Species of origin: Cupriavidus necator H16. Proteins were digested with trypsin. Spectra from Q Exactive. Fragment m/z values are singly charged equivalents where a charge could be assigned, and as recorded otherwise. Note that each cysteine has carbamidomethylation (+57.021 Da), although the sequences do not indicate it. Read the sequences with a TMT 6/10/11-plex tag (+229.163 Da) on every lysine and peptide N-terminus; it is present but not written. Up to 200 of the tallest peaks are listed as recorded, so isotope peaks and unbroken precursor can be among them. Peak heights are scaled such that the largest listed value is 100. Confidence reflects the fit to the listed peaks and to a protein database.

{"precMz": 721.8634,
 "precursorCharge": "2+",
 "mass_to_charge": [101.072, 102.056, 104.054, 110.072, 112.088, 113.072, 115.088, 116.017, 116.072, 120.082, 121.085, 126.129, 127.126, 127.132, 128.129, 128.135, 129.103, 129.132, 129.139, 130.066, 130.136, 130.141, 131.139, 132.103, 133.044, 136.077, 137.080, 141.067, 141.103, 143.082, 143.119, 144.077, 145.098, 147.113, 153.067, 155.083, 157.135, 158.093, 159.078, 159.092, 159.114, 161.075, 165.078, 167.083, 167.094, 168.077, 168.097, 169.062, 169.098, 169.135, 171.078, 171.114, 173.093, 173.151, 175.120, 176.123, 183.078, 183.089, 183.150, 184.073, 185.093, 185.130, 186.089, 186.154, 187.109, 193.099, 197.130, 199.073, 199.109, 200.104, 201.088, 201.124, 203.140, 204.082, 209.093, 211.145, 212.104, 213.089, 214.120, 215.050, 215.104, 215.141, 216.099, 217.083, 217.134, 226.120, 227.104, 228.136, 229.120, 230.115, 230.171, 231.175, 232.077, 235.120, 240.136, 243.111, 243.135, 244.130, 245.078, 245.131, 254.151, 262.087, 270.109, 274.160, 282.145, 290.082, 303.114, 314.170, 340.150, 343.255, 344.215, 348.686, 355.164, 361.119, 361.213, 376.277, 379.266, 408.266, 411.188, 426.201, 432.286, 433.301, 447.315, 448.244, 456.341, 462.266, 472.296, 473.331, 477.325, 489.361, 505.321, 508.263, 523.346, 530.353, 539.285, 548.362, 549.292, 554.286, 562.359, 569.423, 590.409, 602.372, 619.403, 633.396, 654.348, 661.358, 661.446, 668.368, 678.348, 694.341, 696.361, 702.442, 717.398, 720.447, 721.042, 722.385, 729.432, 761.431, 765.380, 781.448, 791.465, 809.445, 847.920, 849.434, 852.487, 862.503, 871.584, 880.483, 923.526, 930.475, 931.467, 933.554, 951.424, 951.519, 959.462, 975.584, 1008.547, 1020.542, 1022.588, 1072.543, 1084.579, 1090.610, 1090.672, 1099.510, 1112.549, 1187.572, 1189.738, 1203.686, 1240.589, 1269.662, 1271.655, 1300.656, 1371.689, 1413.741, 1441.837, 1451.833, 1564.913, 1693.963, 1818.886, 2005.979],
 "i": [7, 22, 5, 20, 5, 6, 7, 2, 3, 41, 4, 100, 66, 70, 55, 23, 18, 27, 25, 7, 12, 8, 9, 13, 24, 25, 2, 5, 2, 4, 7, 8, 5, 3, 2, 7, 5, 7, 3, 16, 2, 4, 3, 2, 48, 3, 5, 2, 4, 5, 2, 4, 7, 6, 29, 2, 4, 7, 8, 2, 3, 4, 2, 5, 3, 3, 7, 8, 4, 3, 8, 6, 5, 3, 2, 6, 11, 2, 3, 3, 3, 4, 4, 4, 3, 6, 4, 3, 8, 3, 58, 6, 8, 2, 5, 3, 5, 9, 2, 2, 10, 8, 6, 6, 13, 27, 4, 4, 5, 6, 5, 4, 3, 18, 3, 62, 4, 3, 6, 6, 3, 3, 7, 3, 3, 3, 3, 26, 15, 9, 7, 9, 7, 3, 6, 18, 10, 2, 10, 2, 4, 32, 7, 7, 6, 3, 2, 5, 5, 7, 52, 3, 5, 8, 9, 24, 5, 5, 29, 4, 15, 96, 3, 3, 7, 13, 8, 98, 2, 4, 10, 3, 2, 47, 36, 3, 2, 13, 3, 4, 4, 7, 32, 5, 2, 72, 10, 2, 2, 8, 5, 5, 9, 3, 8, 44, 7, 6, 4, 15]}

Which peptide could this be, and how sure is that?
{"MSTFLAACEAL": 0.99}

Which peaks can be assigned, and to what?
102.06: immonium E; 104.05: immonium M; 120.08: immonium F; 121.09: immonium F M+1; 126.13: tag reporter; 127.13: tag reporter; 127.13: tag reporter; 128.13: tag reporter; 128.14: tag reporter; 129.13: tag reporter; 129.14: tag reporter; 130.14: tag reporter; 130.14: tag reporter; 131.14: tag reporter; 132.10: y1; 133.04: immonium C(cam); 185.13: y2-H2O; 203.14: y2; 230.17: cleaved tag; 231.18: cleaved tag M+1; 303.11: internal AAC; 314.17: y3-H2O; 361.12: internal ACE; 361.21: b1; 448.24: b2; 549.29: b3; 668.37: a4; 678.35: b4-H2O; 696.36: b4; 781.45: a5; 809.45: b5; 852.49: a6; 880.48: b6; 923.53: a7; 951.52: b7; 1240.59: b9

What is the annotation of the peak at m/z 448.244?
Peak m/z 448.244 -> b2: the first 2 residues (MS), charge 1+.